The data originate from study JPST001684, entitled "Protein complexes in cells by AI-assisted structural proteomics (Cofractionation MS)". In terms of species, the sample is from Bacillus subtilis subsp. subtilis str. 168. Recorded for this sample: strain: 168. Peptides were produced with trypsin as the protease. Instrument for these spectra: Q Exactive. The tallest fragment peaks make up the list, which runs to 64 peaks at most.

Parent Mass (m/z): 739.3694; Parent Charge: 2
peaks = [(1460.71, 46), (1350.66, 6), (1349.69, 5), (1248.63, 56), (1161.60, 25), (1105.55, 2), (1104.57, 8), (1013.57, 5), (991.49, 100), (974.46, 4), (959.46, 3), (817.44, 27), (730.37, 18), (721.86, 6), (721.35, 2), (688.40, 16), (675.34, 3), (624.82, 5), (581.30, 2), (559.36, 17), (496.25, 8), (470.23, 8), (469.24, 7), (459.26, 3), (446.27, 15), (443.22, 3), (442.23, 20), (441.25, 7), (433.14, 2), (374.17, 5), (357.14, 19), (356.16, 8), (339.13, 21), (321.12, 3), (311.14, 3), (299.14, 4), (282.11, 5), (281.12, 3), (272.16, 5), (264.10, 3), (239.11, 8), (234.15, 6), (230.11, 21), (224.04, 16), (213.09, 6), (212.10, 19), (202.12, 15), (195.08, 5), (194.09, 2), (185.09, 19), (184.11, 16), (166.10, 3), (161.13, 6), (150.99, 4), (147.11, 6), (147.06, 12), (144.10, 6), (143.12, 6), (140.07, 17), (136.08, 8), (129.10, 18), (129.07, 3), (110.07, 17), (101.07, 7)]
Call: QTSGIC[+71.0371]EELRE[+14.0157]K
Match confidence: very low
Precursor neutral mass: 1476.724 Da
Peaks accounted for: y7 (991.49), y10 (1248.63), y6 (817.44), y9 (1161.60), b2 (230.11), b2-H2O (212.10), b4-NH3 (357.14), y1-H2O (129.10), parent-H2O++ (730.37), y4 (559.36), y5 (688.40), y3 (446.27), a2 (202.12), b4-H2O (356.16), b5-NH3 (470.23), y7++ (496.25), y8 (1104.57), a1 (101.07), b5-H2O (469.24), b2-NH3 (213.09), y1 (147.11), b4 (374.17), y10++ (624.82), y2-H2O (272.16), y11 (1349.69), b3-H2O (299.14), y7-NH3 (974.46), y11++ (675.34), y9++ (581.30)